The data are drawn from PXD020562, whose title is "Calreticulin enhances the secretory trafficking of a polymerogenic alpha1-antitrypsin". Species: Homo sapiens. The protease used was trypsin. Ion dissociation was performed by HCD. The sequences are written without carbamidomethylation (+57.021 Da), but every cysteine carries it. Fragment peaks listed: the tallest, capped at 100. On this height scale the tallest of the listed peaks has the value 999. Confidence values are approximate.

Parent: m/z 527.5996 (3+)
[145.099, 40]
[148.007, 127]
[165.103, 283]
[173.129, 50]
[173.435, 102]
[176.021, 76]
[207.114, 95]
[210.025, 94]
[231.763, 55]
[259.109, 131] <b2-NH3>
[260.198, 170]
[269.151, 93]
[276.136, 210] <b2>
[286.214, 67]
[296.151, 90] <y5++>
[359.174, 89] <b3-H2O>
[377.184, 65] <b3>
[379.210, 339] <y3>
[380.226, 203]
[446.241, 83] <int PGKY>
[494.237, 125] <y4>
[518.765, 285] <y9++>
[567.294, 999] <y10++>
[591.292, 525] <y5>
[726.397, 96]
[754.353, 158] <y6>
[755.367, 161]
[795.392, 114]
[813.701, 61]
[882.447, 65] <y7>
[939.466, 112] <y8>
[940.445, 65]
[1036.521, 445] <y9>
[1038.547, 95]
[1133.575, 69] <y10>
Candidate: FQTAPPGKYPN(+0.98)GFR
Reliability: 99%
Modified residues: deamidation on N11
Precursor error: -0.9 ppm
Backbone bonds with an ion: 10 of 13
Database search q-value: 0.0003
Source protein: Mitochondrial carnitine/acylcarnitine carrier protein (SLC25A20, O43772)
Residues: 237-250
Neutral mass: 1579.777 Da
Stretches of unproven order: F1-Q2, G12-R14